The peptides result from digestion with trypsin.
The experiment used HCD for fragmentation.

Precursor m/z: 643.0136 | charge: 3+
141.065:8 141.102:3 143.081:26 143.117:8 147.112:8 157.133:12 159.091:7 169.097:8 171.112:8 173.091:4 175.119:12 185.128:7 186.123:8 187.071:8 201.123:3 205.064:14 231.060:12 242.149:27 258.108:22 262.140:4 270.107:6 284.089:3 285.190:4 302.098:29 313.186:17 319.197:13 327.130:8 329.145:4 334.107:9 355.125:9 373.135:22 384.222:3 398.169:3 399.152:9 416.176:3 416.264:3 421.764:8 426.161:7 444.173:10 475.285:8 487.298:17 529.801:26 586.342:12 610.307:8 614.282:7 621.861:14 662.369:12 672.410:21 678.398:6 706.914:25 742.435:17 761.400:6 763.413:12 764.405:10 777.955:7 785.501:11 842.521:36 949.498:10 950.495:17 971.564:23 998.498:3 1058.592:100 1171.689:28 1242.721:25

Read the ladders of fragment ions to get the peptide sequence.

Precursor: m/z 643.0136; charge: 3+; neutral mass: 1926.019 Da.

Stepping through the y ions from the C-terminus, beginning from water plus a proton (19.018):
y1 175.119: +156.101 = R
y3 416.264: +241.145 = a gap, perhaps L/I + Q
y4 487.298: +71.034 = A
y5 672.410: +185.112 = K(+57.02)
y6 785.501: +113.091 = L/I
y7 842.521: +57.020 = G
y8 971.564: +129.043 = E
y9 1058.592: +87.028 = S
y10 1171.689: +113.097 = L/I
y11 1242.721: +71.032 = A
The whole peptide (MH+) lies 684.31 above the last y ion, matching a gap of unknown composition

With a proton (1.007) as the starting point, the b ladder from the N-terminus reads:
b2 143.081: +142.074 = a mass that would fit A + A
b3 258.108: +115.027 = D
b4 373.135: +115.027 = D
b5 444.173: +71.038 = A

Across the two ladders, b 444.173 to the complement of y 1242.721: 241.14 = a gap, perhaps L/I + Q

What the steps support is <gap 142.074>DDA<gap 241.14>ALSEGLK(cam)A<gap 241.145>R; they leave the rest open. L = Leu or Ile.

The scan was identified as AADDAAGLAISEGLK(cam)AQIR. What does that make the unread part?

- AA: calculated 142.074, observed 142.074
- AGL: calculated 241.143, observed 241.14
- QI: calculated 241.143, observed 241.145
Peptide mass: 1926.017 Da (calculated).

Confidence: high
Assigned peaks:
143.081 → b2
143.117 → internal GL-CO
157.133 → internal LA-CO
171.112 → internal GL
175.119 → y1
185.128 → internal LA
187.071 → internal AD
201.123 → internal IS
231.060 → internal DD
242.149 → internal QI
258.108 → b3
302.098 → internal ADD
313.186 → internal AQI
355.125 → b4-H2O
373.135 → b4
416.176 → a5
416.264 → y3
421.764 → y7²⁺
426.161 → b5-H2O
444.173 → b5
487.298 → y4
529.801 → y9²⁺
586.342 → y10²⁺
621.861 → y11²⁺
672.410 → y5
678.398 → y12²⁺
706.914 → y13²⁺
742.435 → y14²⁺
777.955 → y15²⁺
785.501 → y6
842.521 → y7
971.564 → y8
1058.592 → y9
1171.689 → y10
1242.721 → y11